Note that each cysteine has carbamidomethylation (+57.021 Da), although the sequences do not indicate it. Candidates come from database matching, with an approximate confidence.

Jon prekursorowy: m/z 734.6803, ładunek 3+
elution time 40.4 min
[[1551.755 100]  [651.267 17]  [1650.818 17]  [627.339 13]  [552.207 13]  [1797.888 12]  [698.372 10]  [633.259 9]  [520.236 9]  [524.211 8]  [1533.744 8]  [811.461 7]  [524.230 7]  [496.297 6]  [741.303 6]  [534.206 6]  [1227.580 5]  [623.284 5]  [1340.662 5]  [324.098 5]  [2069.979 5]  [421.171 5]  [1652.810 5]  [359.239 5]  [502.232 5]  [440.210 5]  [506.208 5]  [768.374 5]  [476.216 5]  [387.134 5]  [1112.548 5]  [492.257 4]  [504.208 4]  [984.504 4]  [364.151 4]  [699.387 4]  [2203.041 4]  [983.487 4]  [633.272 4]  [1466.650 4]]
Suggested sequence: MGSEFVPNLDEGDIAMHALR - confident
PTMs: none | Theoretical neutral mass: 2201.0245 Da | Mass error: -2.5 ppm | Matched intensity: 67% | Bonds covered: 12 of 19 | From protein: Cobalt-zinc-cadmium resistance protein czcA (CCNA_02473, A0A0H3CC70) | Position in protein: 572-591 | Species: Caulobacter vibrioides | Residues whose order the peaks leave open: M1-E4, P7-N8, G12-D13, A18-R20
Labelled peaks: 359.239 (y(3)); 364.151 (internal SEF); 387.134 (b(4)-H2O); 421.171 (internal GSEF); 440.210 (internal PNLD); 492.257 (y(9)++); 496.297 (y(4)); 534.206 (b(5)-H2O); 552.207 (b(5)); 627.339 (y(5)); 633.272 (b(6)-H2O); 698.372 (y(6)); 811.461 (y(7)); 1112.548 (y(10)); 1227.580 (y(11)); 1340.662 (y(12)); 1533.744 (y(14)-H2O); 1551.755 (y(14)); 1650.818 (y(15)); 1797.888 (y(16))

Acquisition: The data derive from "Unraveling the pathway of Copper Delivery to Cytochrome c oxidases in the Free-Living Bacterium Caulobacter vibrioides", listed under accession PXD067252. In terms of species, the sample is from Caulobacter vibrioides NA1000. Peptides were generated by digestion with trypsin. The peptides were measured on timsTOF Pro.